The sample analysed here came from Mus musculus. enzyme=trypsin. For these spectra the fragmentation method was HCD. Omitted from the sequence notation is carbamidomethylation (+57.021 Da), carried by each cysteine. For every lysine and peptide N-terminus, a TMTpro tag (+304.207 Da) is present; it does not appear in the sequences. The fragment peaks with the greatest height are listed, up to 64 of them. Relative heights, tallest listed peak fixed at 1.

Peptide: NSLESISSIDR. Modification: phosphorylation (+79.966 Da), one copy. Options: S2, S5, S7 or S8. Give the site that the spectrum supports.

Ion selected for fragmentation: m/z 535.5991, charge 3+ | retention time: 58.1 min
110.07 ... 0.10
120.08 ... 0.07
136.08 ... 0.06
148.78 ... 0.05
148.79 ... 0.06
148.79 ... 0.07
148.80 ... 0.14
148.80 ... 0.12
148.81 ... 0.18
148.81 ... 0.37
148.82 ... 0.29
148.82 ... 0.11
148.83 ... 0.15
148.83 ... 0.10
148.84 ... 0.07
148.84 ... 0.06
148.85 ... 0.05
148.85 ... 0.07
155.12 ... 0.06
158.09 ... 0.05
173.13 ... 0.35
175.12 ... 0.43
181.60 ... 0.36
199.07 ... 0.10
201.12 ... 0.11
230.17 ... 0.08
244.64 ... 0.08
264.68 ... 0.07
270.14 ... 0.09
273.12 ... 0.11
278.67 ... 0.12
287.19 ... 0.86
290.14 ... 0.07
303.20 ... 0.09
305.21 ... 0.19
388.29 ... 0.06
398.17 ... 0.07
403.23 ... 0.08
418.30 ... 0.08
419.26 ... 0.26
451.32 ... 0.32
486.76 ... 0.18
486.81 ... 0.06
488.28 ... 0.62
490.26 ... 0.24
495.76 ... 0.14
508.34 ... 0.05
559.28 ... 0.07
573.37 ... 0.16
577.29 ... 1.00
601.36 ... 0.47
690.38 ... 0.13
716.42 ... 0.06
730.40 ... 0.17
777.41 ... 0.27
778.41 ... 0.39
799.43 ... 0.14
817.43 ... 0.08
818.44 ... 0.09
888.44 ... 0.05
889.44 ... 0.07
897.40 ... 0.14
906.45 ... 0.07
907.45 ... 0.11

It is S2, and not S5, that fits y(7)+ at 777.41 and y(8)+ at 906.45. Checked against y(5)+ at 577.29, y(6)+ at 690.38 and y(7)+ at 777.41: S2 fits, no fit for S7. Agreement with y(4)+ at 490.26, y(5)+ at 577.29 and y(7)+ at 777.41 is found for S2 but not for S8. The modification is placed on S2, which gives NS[+79.9663]LESISSIDR.

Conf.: very strong
Assigned peaks: 158.09 (y(1)-NH3+), 175.12 (y(1)+), 273.12 (y(2)-NH3+), 290.14 (y(2)+), 305.21 (cleaved tag), 403.23 (y(3)+), 419.26 (b(1)+), 488.28 (b(2)-H3PO4+), 490.26 (y(4)+), 559.28 (y(5)-H2O+), 577.29 (y(5)+), 601.36 (b(3)-H3PO4+), 690.38 (y(6)+), 730.40 (b(4)-H3PO4+), 777.41 (y(7)+), 817.43 (b(5)-H3PO4+), 888.44 (y(8)-H2O+), 897.40 (b(5)-H2O+), 906.45 (y(8)+)